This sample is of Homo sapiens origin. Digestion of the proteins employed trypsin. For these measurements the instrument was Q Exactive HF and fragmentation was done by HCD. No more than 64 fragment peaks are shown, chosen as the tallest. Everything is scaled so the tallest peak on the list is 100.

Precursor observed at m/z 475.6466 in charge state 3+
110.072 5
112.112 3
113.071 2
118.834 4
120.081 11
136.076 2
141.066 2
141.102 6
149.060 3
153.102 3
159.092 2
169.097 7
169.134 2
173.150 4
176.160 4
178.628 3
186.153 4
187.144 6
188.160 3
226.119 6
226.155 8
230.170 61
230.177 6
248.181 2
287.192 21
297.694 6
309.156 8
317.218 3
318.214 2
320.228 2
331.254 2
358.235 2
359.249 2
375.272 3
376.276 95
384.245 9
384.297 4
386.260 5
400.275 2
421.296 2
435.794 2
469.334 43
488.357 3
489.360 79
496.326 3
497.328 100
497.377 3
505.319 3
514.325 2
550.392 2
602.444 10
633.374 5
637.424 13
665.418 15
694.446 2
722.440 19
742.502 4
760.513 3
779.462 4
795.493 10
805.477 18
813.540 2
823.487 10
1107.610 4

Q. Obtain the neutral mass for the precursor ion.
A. The neutral mass is 1423.918 Da, from (m/z − 1.00728) × 3.

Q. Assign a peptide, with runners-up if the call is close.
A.
1. [TMT6plex]-GPLPAGTILK[TMT6plex] | confident

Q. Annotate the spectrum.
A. 141.10 -> int(PA-CO), 169.10 -> int(PA), 226.12 -> int(PAG), 230.17 -> tag ion, 287.19 -> b1, 359.25 -> y1-NH3, 376.28 -> y1, 384.25 -> b2, 469.33 -> a3, 489.36 -> y2, 497.33 -> b3, 602.44 -> y3, 637.42 -> a5, 665.42 -> b5, 694.45 -> a6, 722.44 -> b6, 742.50 -> y5-H2O, 760.51 -> y5, 795.49 -> a7, 805.48 -> b7-H2O, 813.54 -> y6-H2O, 823.49 -> b7

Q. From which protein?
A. Host cell factor 1 (HCFC1, P51610), residues 714 to 723.

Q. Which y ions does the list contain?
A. y1, y2, y3 and y5.

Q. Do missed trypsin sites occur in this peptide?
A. It has none.

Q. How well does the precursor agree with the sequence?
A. The m/z should be 475.6462 in theory, so the error is +0.8 ppm.